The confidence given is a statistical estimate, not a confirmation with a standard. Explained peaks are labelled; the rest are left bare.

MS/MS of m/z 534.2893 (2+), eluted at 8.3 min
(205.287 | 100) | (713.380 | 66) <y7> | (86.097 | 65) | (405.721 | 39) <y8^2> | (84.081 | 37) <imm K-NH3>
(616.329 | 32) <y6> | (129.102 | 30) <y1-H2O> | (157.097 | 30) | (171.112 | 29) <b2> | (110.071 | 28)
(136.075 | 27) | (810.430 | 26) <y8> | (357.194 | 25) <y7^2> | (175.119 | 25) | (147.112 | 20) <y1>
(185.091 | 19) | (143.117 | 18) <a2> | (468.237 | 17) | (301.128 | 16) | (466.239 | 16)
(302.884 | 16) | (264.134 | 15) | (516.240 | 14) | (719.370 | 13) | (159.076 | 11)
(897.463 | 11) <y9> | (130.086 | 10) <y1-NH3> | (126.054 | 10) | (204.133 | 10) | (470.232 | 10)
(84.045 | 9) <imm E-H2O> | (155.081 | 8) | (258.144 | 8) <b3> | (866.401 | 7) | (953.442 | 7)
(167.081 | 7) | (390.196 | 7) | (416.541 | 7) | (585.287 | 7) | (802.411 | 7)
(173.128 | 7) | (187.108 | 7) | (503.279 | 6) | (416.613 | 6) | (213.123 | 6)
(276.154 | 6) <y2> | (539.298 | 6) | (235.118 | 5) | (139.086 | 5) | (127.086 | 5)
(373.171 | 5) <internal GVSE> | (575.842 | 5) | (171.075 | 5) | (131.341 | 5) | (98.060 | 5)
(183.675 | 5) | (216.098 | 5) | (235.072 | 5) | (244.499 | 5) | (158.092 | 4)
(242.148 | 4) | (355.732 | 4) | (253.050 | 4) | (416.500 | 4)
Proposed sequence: VASPPPGVSEK (confidence 99%)
Modifications: none
Elemental formula: C47H78N12O16
Precursor mass error: -1.7 ppm
Explained intensity: 38%
Bonds covered: 6 of 10
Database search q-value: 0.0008
Organism: Mus musculus
Measured neutral mass: 1066.564 Da
Stretches of unproven order: V1-A2, P6-S9

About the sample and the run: The sample derives from Mus musculus. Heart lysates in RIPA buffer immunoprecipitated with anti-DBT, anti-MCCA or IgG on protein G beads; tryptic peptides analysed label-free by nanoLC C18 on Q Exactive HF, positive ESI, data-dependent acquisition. Recorded for this sample: genotype: wild type; treatment: anti-MCCA antibody pull-down. Proteins were cut into peptides with trypsin. The peptide ions were fragmented by HCD.